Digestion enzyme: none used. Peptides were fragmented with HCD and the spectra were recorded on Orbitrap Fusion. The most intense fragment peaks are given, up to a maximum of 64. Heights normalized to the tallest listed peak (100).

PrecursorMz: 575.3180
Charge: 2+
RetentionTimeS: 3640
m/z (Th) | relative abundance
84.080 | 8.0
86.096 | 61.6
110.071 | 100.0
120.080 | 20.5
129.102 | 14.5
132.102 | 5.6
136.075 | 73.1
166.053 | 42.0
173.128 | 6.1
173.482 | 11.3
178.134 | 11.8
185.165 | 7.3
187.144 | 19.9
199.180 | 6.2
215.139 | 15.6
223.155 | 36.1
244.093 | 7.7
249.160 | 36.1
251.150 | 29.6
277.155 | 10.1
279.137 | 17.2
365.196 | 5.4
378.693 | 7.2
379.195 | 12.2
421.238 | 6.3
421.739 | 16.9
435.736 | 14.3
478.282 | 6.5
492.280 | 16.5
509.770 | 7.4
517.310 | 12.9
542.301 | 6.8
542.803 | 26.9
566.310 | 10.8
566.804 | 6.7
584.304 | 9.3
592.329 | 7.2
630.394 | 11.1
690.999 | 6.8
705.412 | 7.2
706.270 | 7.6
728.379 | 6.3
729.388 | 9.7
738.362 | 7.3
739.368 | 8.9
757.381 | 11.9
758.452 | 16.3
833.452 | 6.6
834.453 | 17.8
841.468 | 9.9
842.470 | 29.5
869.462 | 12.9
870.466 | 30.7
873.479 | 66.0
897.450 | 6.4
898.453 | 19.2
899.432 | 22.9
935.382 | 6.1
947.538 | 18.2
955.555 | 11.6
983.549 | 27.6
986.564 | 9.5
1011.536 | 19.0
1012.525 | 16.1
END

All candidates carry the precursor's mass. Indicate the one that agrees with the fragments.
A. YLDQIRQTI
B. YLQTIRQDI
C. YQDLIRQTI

Candidate A. Match counts for b and y ions: 8 for A, 5 for B and 5 for C.

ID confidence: firm, 99%
Peak labels: 86.096 = imm. L/I | 132.102 = y1 | 136.075 = imm. Y | 215.139 = y2-H2O | 249.160 = a2 | 277.155 = b2 | 509.770 = b8++ | 517.310 = y4 | 566.310 = prec-H2O++ | 566.804 = prec-NH3++ | 630.394 = y5 | 758.452 = y6 | 873.479 = y7 | 986.564 = y8